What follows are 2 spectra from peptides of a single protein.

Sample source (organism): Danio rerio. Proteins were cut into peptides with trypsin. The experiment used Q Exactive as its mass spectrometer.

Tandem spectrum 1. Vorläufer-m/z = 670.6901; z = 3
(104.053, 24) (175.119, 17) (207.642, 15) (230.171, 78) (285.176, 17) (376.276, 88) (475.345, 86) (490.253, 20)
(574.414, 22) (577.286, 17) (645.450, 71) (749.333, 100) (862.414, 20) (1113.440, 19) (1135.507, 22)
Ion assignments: 104.053 -> M immonium, 230.171 -> tag ion, 376.276 -> y1, 475.345 -> y2, 490.253 -> b2, 574.414 -> y3, 577.286 -> b3, 645.450 -> y4, 749.333 -> b5, 862.414 -> b6, 1135.507 -> b9
Match: (tmt)-EMSGDLESGMVAVVK(tmt)
Probability: 0.99

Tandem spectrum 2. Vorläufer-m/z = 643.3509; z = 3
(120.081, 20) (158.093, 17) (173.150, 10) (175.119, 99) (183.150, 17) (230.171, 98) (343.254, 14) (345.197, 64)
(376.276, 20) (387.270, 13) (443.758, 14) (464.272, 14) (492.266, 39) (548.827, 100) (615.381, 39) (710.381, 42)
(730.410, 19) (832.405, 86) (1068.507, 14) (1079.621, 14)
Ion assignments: 120.081 -> F immonium, 158.093 -> y1-NH3, 175.119 -> y1, 230.171 -> tag ion, 345.197 -> b1, 387.270 -> y3, 443.758 -> y7 2+, 464.272 -> a2, 492.266 -> b2, 548.827 -> y9 2+, 615.381 -> y5, 710.381 -> y13-NH3 2+, 730.410 -> y6, 832.405 -> b6, 1079.621 -> y9-NH3
Match: (tmt)-DFPGADPLRDVEVLR
Probability: 0.99

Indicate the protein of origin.
Annexin (anxa11b, A0A8M1PC84).

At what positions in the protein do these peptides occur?
DFPGADPLRDVEVLR (176-190), EMSGDLESGMVAVVK (393-407).

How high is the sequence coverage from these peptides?
30 of its 485 residues (6%).